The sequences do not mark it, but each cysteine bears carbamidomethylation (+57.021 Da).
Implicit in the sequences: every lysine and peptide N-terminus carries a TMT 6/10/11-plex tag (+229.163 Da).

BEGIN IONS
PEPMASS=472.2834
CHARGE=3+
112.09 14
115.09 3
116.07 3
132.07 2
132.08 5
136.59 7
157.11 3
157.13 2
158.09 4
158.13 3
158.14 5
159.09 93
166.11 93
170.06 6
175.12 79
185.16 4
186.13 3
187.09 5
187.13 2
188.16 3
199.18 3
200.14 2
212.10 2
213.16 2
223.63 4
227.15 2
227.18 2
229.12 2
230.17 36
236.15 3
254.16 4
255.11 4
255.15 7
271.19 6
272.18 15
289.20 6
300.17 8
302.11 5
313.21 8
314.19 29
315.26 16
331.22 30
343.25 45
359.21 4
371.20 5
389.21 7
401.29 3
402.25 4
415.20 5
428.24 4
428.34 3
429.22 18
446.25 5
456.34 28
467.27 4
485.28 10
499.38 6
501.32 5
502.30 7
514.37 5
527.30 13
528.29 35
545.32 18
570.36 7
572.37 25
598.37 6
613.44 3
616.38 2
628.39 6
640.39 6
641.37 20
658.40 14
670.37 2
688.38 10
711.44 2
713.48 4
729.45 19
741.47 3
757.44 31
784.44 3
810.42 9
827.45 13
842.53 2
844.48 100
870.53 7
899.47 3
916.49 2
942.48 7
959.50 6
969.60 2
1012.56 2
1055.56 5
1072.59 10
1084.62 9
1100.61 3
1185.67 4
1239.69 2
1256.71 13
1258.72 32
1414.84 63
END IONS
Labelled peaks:
Imm-R-NH3 112.09
y1-H2O 157.11
y1-NH3 158.09
Imm-W 159.09
y2^2+ 166.11
y1 175.12
int. LV-CO 185.16
int. LV 213.16
y3^2+ 223.63
int. LD 229.12
whole tag 230.17
int. WL-CO 272.18
int. WL 300.17
int. DW 302.11
y2-H2O 313.21
y2-NH3 314.19
a1 315.26
y2 331.22
b1 343.25
int. VDR 371.20
int. LDW 415.20
y3-H2O 428.24
a2 428.34
y3-NH3 429.22
y3 446.25
b2 456.34
y4-H2O 527.30
y4-NH3 528.29
y4 545.32
y5-H2O 640.39
y5-NH3 641.37
y5 658.40
a4 729.45
b4 757.44
y6-NH3 827.45
a5 842.53
y6 844.48
b5 870.53
y7-NH3 942.48
y7 959.50
b6 969.60
y8-NH3 1055.56
y8 1072.59
b7 1084.62
prec 1414.84
Proposed peptide: LLDWLVDRR
Confidence: 99%
Mods: only the fixed ones
Monoisotopic mass: 1413.8295 Da
Mass error: -0.8 ppm
Intensity explained: 77%
Bond coverage: 8 of 8
Organism: Homo sapiens
Neutral mass: 1413.828 Da

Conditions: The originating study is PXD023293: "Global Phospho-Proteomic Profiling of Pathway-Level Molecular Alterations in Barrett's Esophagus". Taxon: Homo sapiens. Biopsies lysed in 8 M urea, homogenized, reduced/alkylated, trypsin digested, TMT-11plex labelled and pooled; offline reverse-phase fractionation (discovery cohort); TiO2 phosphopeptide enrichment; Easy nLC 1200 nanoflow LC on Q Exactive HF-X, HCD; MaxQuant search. Conditions of this sample: material: esophageal biopsy; multiplexed: Barrett's esophagus, paired adjacent normal and non-Barrett's control biopsies. Enzymatic digestion was performed using trypsin. Which instrument? Q Exactive HF-X. Note that fragments of known charge are reported as if singly charged.